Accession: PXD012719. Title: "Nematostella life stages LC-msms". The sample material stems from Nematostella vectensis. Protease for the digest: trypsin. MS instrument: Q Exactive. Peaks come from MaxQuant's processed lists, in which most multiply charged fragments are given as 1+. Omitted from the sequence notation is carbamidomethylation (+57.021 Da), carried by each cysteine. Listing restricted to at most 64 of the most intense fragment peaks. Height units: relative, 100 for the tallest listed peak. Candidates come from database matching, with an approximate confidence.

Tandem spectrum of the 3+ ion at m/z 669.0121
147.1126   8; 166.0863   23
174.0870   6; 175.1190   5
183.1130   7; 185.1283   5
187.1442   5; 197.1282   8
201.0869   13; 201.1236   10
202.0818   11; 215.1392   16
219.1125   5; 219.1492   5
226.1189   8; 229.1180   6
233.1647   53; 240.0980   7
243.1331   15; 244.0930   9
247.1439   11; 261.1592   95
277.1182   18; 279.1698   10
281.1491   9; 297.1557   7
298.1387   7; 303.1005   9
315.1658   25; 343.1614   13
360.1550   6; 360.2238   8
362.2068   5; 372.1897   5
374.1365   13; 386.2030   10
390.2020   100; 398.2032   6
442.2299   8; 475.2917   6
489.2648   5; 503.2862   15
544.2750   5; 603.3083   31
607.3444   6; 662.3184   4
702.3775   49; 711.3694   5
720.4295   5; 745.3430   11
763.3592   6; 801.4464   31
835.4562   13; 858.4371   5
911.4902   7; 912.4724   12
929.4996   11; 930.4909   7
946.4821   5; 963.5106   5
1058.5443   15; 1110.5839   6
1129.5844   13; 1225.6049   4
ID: NSLAFETLAEQVVNEVNK (confidence 99%)
Modified residues: none
Formula: C87H141N23O31
Calculated mass: 2004.0164 Da
Precursor error: -1.0 ppm
Protein's organism: Nematostella vectensis
Neutral mass: 2004.014 Da
Peak assignments: 702.38 y6+, 801.45 y7+, 603.31 y5+, 315.17 b3+, 277.12 int FE, 215.14 int TL, 1058.54 y9+, 343.16 int VNE, 1129.58 y10+, 201.09 int AE, 912.47 y8-NH3+, 202.08 b2+, 929.50 y8+, 201.12 int SL, 386.20 b4+, 244.09 int NE, 147.11 y1+, 360.22 y3+, 197.13 int TL-H2O, 442.23 int LAEQ, 911.49 y8-H2O+, 297.16 b3-H2O+, 298.14 b3-NH3+, 183.11 int SL-H2O, 174.09 a2+, 229.12 int EV, 763.36 b7+, 858.44 b8-H2O+, 489.26 y4+, 187.14 int TL-CO, 185.13 int LA, 219.11 int AF, 662.32 b6+